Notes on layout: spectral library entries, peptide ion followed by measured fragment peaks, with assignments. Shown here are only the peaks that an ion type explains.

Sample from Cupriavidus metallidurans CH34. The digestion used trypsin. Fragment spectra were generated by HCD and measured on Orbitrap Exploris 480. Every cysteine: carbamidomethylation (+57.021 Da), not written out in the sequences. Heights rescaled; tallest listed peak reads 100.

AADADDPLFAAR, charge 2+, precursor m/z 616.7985
• 143.081,29.2 = b2
• 175.119,25.9 = y1
• 246.156,7.3 = y2
• 258.108,32.8 = b3
• 302.097,9.1 = int DAD
• 464.261,8.1 = y4
• 674.398,100.0 = y6
• 789.423,18.1 = y7
• 904.450,20.2 = y8
• 1090.516,14.8 = y10
Conf.: very high

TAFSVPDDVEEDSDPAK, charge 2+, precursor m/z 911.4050
• 169.096,8.8 = int PA
• 173.092,44.1 = b2
• 235.108,9.3 = int FS
• 315.202,31.3 = y3
• 320.160,11.0 = b3
• 328.115,7.9 = int PDD
• 389.182,41.7 = b4-H2O
• 407.189,10.1 = b4
• 427.184,13.5 = int VPDD
• 488.252,11.2 = b5-H2O
• 517.258,7.5 = y5
• 632.290,7.9 = y6
• 658.782,11.7 = y12 2+
• 761.338,10.4 = y7
• 890.373,10.5 = y8
• 1104.485,11.0 = y10
• 1298.527,9.4 = y12-H2O
• 1316.546,100.0 = y12
Conf.: very high

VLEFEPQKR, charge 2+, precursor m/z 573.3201
• 175.119,28.9 = y1
• 185.165,84.2 = a2
• 213.160,53.0 = b2
• 458.239,29.5 = y7-H2O 2+
• 523.787,23.0 = y8 2+
• 528.326,78.9 = y4
• 657.367,20.6 = y5
• 804.433,57.0 = y6
• 933.476,100.0 = y7
Conf.: very high

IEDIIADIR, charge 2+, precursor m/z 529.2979
• 158.093,3.2 = y1-NH3
• 175.119,18.8 = y1
• 201.124,12.5 = int DI-CO
• 215.139,50.1 = a2
• 229.118,6.3 = int DI
• 243.134,25.0 = b2
• 245.076,7.7 = int ED
• 271.177,5.2 = y2-NH3
• 288.203,100.0 = y2
• 300.153,3.5 = int IAD
• 340.149,3.2 = b3-H2O
• 342.203,4.1 = int DII
• 358.161,41.0 = b3
• 403.231,4.7 = y3
• 443.250,5.2 = a4
• 457.241,3.8 = y4-NH3
• 471.246,3.4 = b4
• 474.267,14.9 = y4
• 587.351,32.1 = y5
• 700.434,20.7 = y6
• 815.462,59.1 = y7
• 926.499,3.5 = y8-H2O
• 944.500,27.9 = y8
Conf.: very high

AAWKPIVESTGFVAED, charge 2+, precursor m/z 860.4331
• 159.091,85.8 = imm. W
• 171.112,31.6 = int VA
• 173.092,63.0 = int AE-CO
• 183.149,13.9 = int PI-CO
• 201.087,98.5 = int AE
• 205.097,11.3 = int GF
• 211.144,17.7 = int PI
• 245.077,100.0 = y2-H2O
• 263.087,22.3 = y2
• 300.155,13.1 = int VAE
• 304.164,14.9 = int GFV
• 306.144,10.0 = int TGF
• 310.212,16.4 = int PIV
• 315.181,28.2 = int WK
• 329.163,22.0 = b3
• 334.125,21.5 = y3
• 433.194,9.4 = y4
• 439.254,22.0 = int PIVE
• 448.257,19.9 = b8 2+
• 561.801,40.5 = b11-H2O 2+
• 667.394,20.7 = b6
• 766.460,31.6 = b7
• 895.502,30.7 = b8
• 982.531,11.5 = b9
• 1122.589,16.2 = b11-H2O
• 1140.604,66.2 = b11
• 1287.669,33.7 = b12
Conf.: very high

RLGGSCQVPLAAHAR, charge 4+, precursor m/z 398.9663
• 175.119,32.3 = y1
• 183.149,66.9 = int PL-CO
• 209.104,9.7 = int AH
• 211.144,19.8 = int PL
• 245.811,9.3 = y7 3+
• 319.690,13.0 = y6 2+
• 368.217,44.9 = y7 2+
• 383.214,14.1 = y3
• 384.235,25.4 = b4
• 443.273,14.1 = a5
• 453.258,15.0 = b5-H2O
• 454.252,30.9 = y4
• 471.267,38.0 = b5
• 525.289,100.0 = y5
• 603.304,11.6 = a6
• 631.300,19.3 = b6
• 638.373,50.2 = y6
• 731.362,21.5 = a7
• 735.426,32.5 = y7
• 759.358,28.3 = b7
Conf.: very high